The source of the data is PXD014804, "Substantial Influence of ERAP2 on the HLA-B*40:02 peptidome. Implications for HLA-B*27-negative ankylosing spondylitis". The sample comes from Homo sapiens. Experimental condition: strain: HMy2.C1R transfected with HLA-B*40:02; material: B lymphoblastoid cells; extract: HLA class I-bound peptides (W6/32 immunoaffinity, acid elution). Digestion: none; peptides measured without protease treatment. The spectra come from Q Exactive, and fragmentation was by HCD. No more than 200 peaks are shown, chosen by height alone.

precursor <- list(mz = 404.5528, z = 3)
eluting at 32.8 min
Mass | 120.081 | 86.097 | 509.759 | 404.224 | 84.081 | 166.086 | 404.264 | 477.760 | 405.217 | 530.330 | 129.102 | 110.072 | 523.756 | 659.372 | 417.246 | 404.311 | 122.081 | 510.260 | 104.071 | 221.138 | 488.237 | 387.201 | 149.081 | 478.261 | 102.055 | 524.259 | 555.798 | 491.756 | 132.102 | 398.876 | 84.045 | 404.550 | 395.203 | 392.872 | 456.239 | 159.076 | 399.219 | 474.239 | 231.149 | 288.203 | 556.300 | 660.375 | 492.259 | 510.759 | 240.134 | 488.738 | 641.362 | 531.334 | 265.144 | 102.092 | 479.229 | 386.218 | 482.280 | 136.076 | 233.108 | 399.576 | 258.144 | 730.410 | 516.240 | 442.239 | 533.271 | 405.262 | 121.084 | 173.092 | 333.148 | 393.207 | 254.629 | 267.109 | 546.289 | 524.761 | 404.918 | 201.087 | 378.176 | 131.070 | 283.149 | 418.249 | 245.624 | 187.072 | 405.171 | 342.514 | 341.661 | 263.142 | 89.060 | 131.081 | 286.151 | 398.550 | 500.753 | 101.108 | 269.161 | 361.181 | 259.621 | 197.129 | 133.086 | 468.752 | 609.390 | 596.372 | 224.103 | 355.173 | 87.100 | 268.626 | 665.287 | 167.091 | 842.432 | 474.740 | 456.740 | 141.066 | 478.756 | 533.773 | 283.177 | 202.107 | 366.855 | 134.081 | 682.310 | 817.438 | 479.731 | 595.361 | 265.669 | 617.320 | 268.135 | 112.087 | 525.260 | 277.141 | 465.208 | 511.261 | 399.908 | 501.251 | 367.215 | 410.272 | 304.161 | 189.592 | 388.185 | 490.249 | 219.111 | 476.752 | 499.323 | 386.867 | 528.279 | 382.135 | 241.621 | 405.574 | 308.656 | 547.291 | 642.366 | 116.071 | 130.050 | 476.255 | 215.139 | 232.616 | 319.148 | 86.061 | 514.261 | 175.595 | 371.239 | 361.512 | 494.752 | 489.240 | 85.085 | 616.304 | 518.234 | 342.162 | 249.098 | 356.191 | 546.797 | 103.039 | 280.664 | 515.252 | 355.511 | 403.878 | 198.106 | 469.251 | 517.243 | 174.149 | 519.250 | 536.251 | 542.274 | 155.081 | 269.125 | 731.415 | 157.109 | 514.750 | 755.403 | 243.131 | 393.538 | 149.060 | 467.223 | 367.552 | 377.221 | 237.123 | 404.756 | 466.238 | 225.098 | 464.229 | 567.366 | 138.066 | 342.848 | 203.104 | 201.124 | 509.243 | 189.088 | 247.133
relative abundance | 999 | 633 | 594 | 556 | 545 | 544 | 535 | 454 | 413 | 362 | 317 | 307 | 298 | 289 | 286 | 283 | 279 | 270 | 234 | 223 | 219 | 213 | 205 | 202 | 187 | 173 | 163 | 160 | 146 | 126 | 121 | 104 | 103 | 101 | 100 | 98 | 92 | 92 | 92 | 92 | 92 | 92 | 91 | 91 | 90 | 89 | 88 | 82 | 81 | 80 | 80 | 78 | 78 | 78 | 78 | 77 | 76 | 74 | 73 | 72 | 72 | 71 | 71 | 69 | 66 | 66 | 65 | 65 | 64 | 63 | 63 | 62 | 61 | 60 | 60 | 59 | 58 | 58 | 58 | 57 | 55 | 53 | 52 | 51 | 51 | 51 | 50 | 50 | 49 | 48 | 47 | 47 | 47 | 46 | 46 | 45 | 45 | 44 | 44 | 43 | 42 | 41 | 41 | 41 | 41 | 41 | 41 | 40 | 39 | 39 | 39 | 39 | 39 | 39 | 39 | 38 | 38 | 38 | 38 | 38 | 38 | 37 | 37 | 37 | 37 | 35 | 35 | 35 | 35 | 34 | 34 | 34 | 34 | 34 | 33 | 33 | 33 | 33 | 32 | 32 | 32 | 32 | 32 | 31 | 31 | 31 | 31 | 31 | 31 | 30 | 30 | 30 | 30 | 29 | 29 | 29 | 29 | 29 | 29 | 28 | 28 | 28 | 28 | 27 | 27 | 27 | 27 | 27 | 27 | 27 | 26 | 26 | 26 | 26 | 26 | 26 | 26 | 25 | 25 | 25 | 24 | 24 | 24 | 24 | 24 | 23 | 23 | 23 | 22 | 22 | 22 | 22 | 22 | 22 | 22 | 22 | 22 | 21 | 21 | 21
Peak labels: 84.045: imm E-H2O, 84.081: imm K-NH3, 85.085: imm K-NH3 iso1, 86.097: imm L/I, 87.100: imm L/I iso1, 101.108: a1, 102.055: imm E, 110.072: imm H, 112.087: imm R-NH3, 132.102: y1, 189.592: b3-NH3++, 198.106: b3++, 232.616: b4-H2O++, 233.108: b4-NH3++, 240.134: b2-H2O, 241.621: b4++, 258.144: b2, 265.669: y4++, 268.135: b5-H2O++, 268.626: b5-NH3++, 269.125: b5-NH3++ iso1, 277.141: b5++, 288.203: y2, 333.148: b6-NH3++, 341.661: b6++, 342.162: b6++ iso1, 378.176: b3-NH3, 395.203: b3, 398.550: prec-H2O+++, 398.876: prec-NH3+++, 404.550: prec+++, 417.246: y3, 418.249: y3 iso1, 464.229: b4-H2O, 465.208: b4-NH3, 468.752: y8-H2O++, 469.251: y8-H2O++ iso1, 528.279: internal ELER, 530.330: y4, 531.334: y4 iso1, 533.271: y9-H2O++, 533.773: y9-H2O++ iso1, 536.251: b5-NH3, 542.274: y9++, 641.362: y5-H2O, 642.366: y5-H2O iso1, 659.372: y5, 660.375: y5 iso1, 665.287: b6-NH3, 682.310: b6, 730.410: y6, 731.415: y6 iso1, 817.438: y7
Interpretation: KEHSAELERL - secure
Formula: C51H86N16O18
Monoisotopic mass: 1210.6306 Da
Share of listed intensity explained: 28%
Backbone bonds with an ion: 9 of 9
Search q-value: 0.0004
Source protein: Centrosomal protein of 164 kDa (CEP164, Q9UPV0)
Protein positions: 768-777
Stretches of unproven order: none